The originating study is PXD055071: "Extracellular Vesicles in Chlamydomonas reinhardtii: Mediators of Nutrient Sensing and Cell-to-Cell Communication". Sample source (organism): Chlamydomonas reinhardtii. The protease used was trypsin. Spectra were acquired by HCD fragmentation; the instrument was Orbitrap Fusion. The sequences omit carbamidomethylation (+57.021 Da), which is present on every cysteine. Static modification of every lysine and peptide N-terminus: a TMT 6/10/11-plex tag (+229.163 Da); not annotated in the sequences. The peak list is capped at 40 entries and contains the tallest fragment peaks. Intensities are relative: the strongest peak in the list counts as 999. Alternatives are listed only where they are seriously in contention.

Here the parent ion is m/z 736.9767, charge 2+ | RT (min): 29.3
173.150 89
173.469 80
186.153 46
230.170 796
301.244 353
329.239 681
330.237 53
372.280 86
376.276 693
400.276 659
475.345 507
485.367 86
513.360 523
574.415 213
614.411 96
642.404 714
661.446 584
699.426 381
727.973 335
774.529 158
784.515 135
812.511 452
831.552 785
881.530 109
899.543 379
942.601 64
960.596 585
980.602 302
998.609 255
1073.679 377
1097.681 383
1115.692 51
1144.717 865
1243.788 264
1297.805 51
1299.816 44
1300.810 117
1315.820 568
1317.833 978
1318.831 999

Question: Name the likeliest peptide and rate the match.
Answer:
1. VALEGLSVVK, probability 99%

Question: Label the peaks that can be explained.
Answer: 230.170: intact tag; 301.244: a1; 329.239: b1; 372.280: a2; 376.276: y1; 400.276: b2; 475.345: y2; 485.367: a3; 513.360: b3; 574.415: y3; 614.411: a4; 642.404: b4; 661.446: y4; 699.426: b5; 727.973: precursor-H2O^2; 774.529: y5; 784.515: a6; 812.511: b6; 831.552: y6; 881.530: b7-H2O; 899.543: b7; 960.596: y7; 980.602: b8-H2O; 998.609: b8; 1073.679: y8; 1097.681: b9; 1144.717: y9

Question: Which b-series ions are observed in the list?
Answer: b1, b2, b3, b4, b5, b6, b7, b8 and b9.